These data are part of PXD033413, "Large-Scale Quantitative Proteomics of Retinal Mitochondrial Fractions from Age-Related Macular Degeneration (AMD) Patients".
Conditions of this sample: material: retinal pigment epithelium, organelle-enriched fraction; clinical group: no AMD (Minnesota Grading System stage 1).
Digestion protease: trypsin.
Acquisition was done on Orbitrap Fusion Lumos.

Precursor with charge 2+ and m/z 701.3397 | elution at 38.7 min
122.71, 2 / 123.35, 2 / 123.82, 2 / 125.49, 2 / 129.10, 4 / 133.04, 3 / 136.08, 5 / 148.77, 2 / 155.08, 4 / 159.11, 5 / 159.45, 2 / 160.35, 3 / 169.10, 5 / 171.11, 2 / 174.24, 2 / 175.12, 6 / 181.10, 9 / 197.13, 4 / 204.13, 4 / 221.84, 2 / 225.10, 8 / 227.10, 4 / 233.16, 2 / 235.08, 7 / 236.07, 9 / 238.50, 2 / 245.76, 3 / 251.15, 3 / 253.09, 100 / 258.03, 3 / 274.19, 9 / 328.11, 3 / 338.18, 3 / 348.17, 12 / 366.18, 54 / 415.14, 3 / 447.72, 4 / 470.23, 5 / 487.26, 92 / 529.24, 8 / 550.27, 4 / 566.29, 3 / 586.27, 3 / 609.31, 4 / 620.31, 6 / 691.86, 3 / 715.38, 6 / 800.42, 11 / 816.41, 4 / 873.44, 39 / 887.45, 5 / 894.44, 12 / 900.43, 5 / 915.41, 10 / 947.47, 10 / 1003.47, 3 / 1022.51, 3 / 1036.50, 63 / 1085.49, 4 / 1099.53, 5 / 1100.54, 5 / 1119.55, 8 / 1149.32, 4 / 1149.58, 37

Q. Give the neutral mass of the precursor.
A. A neutral mass of 1400.665 Da follows from (m/z − 1.00728) × 2.

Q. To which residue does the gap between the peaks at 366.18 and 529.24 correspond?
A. Between the peaks lies a gap of 163.06, matching tyrosine (Y), for which the residue mass is 163.06.

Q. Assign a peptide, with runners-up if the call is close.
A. DHLYGTLDPNTR
Confidence in the match: 99%

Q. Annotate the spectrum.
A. 136.08 = imm(Y) | 175.12 = y(1) | 225.10 = a(2) | 235.08 = b(2)-H2O | 251.15 = internal HL | 253.09 = b(2) | 338.18 = a(3) | 348.17 = b(3)-H2O | 366.18 = b(3) | 470.23 = y(4)-NH3 | 487.26 = y(4) | 529.24 = b(4) | 566.29 = y(10)-H2O(2+) | 715.38 = y(6) | 816.41 = y(7) | 873.44 = y(8) | 915.41 = b(8) | 1036.50 = y(9) | 1149.58 = y(10)

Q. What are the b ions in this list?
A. b2, b3, b4 and b8.

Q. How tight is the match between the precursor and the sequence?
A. Theoretical m/z 701.3415; mass error -2.6 ppm.

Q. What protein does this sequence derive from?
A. Cytoplasmic dynein 1 heavy chain 1 (DYNC1H1, Q14204), residues 2262 to 2273.

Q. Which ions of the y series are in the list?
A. y1, y4, y6, y7, y8, y9 and y10.